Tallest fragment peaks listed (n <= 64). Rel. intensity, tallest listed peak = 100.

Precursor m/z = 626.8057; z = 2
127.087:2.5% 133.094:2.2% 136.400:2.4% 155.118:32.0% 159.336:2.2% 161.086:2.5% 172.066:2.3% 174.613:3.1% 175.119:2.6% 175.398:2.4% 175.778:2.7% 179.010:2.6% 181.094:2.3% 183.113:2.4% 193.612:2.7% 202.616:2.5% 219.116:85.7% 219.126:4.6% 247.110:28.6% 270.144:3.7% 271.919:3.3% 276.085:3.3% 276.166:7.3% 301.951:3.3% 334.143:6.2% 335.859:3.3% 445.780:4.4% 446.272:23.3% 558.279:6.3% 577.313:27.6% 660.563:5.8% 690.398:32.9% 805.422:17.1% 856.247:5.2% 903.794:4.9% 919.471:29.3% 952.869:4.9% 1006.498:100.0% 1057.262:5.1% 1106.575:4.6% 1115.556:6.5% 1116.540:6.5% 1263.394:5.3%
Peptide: M(ox)VSNDLMGITR
ID confidence: high, 99%
PTMs: oxidation on M1; Matched intensity: 72%; Bonds covered: 8 of 10; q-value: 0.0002; Protein's organism: Candidatus Thiodictyon; Precursor neutral mass: 1251.597 Da; Order not fixed by the main ion series: M1-V2, G8-I9
Fragment assignments:
127.087:2.5% [unknown] 133.094:2.2% [unknown] 136.400:2.4% [unknown] 155.118:32.0% [unknown] 159.336:2.2% [unknown] 161.086:2.5% [unknown] 172.066:2.3% [unknown] 174.613:3.1% [unknown] 175.119:2.6% [y1] 175.398:2.4% [unknown] 175.778:2.7% [unknown] 179.010:2.6% [unknown] 181.094:2.3% [unknown] 183.113:2.4% [b2-CH4SO] 193.612:2.7% [unknown] 202.616:2.5% [unknown] 219.116:85.7% [a2] 219.126:4.6% [unknown] 247.110:28.6% [b2] 270.144:3.7% [b3-CH4SO] 271.919:3.3% [unknown] 276.085:3.3% [unknown] 276.166:7.3% [y2] 301.951:3.3% [unknown] 334.143:6.2% [b3] 335.859:3.3% [unknown] 445.780:4.4% [unknown] 446.272:23.3% [y4] 558.279:6.3% [unknown] 577.313:27.6% [y5] 660.563:5.8% [unknown] 690.398:32.9% [y6] 805.422:17.1% [y7] 856.247:5.2% [unknown] 903.794:4.9% [unknown] 919.471:29.3% [y8] 952.869:4.9% [unknown] 1006.498:100.0% [y9] 1057.262:5.1% [unknown] 1106.575:4.6% [unknown] 1115.556:6.5% [unknown] 1116.540:6.5% [unknown] 1263.394:5.3% [unknown]

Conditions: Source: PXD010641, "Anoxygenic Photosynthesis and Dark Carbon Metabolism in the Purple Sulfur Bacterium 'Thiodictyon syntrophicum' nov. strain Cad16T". The sample was prepared from Candidatus Thiodictyon syntrophicum str. Cad16. Cell pellets lysed in sodium deoxycholate, sonicated, digested with iST kit; nanoLC C18 column, Q Exactive DDA, label-free quantification with MaxQuant. Experimental condition: strain: Cad16T; genome: GCA_002813775.1; material: cells from in situ dialysis bag culture; medium: autotrophic Pfennig's medium II; setting: Lake Cadagno chemocline, in situ. Digestion enzyme: trypsin. These are HCD spectra acquired on Q Exactive.